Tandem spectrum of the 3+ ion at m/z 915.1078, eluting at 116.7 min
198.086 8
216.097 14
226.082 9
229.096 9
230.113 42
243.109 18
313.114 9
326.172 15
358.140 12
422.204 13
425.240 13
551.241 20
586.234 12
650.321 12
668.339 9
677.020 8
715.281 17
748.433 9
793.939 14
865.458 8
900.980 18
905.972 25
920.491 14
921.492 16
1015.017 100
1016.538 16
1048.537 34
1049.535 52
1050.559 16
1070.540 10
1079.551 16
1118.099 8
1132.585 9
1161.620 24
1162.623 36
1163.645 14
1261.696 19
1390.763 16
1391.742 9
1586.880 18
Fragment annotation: 1132.585 y9; 865.458 y14++; 900.980 y15++; 1015.017 y17++; 1079.551 y18++; 358.140 b3; 586.234 b5; 715.281 b6; 1070.540 y18-H2O++
Putative peptide: C(+39.99)ITNNEPMATLFHVVDKENC(+57.02)VIR [35%]; or none of these [65%]

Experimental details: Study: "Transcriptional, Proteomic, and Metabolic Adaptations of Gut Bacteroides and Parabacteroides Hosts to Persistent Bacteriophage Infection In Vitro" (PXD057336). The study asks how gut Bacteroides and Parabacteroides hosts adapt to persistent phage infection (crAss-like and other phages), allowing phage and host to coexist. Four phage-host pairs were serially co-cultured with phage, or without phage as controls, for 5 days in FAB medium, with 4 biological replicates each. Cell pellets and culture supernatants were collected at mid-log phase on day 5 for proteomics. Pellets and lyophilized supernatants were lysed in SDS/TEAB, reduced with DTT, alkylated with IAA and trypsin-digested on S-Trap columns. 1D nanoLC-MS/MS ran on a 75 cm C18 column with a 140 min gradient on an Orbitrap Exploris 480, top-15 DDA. The sample was digested using trypsin. For these measurements the instrument was Orbitrap Exploris 480 and fragmentation was done by HCD.